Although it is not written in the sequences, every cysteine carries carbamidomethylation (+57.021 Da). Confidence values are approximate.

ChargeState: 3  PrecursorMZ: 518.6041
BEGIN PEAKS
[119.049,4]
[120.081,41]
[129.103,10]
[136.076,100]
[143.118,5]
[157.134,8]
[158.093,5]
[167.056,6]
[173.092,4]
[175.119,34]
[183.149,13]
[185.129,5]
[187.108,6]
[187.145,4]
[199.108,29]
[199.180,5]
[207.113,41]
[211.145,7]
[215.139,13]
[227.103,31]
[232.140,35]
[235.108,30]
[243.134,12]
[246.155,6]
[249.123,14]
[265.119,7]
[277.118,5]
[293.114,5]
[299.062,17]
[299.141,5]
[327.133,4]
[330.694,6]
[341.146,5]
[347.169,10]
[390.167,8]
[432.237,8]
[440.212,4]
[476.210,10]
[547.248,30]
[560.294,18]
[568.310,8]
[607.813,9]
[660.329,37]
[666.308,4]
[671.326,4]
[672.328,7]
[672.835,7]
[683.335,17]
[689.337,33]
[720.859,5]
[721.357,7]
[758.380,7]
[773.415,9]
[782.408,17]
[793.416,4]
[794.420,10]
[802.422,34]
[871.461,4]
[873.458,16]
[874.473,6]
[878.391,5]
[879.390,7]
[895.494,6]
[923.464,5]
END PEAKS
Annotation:
175.12,y1
330.69,y5^2+
607.81,y9^2+
672.33,y10^2+
720.86,y11^2+
211.15,b2
666.31,b5
158.09,y1-NH3
758.38,y6-NH3
871.46,y7-NH3
183.15,a2
390.17,int(PEY)
136.08,Imm-Y
672.84,y10^2+ isotope
721.36,y11^2+ isotope
Top hit: IPEYYIDSERLR (prob. 99%)
PTMs: none; Molecular formula: C70H108N18O22; Calculated mass: 1552.7886 Da; Precursor error: +1.2 ppm; Bond coverage: 6 of 11; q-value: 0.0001; From protein: Transcription-repair-coupling factor (mfd, A0AAD3ZZ97); Protein positions: 1041-1052; Order not fixed by the main ion series: I6-D7, S8-L11
Probable second peptide in the scan: YAIEQWAR, charge 2, m/z 518.76; its peaks: b2 235.11, y2 246.16, y3 432.24, y4 560.29, y5 689.34, y6 802.42, y7 873.46

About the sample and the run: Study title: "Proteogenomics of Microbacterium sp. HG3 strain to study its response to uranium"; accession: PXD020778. The sample was taken from Microbacterium sp. Experimental condition: strain: HG3. Digestion protease: trypsin. Mass spectrometer used: Q Exactive HF.